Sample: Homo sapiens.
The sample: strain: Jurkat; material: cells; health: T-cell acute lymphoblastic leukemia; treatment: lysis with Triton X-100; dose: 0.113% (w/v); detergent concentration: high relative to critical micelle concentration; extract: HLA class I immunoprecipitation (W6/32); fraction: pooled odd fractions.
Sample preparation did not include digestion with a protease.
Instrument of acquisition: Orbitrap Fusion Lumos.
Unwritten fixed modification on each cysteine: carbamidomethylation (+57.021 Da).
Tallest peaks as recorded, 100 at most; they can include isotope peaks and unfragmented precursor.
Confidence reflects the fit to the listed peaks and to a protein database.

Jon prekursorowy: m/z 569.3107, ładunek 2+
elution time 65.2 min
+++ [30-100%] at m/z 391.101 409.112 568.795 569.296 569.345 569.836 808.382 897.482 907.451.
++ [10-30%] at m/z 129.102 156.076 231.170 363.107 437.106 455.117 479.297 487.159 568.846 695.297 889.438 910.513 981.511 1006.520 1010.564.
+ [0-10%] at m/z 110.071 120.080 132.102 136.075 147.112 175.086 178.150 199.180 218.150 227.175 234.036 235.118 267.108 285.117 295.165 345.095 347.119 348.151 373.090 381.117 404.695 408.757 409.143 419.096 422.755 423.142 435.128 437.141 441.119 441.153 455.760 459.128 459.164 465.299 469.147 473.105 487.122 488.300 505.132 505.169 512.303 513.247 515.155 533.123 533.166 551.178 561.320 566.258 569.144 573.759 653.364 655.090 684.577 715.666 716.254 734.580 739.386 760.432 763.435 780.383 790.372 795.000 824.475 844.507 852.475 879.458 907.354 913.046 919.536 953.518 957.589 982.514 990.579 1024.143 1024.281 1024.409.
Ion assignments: y(1) +L (132.102), y(2) +V (231.170), b(2) +HP (235.118), b(5) +ETT (566.258), b(6) +E (695.297), b(6)^2 (348.151), b(7) +L (808.382), b(7)^2 (404.695), b(8) +V (907.451), b(9) +V (1006.520), b(7)-H2O (790.372), b(8)-H2O (889.438), a(7) (780.383), a(8) (879.458), H immonium (110.071)
Leading candidate: HPETTELVVL (99%)
Modified residues: none
Elemental formula: C51H84N12O17
Precursor mass error: -0.8 ppm
Source protein: Guanine nucleotide-binding protein-like 1 (GNL1, P36915)
Residues: 533-542
Protein's organism: Homo sapiens
Measured neutral mass: 1136.607 Da
Residues whose order the peaks leave open: H1-P2, E3-T5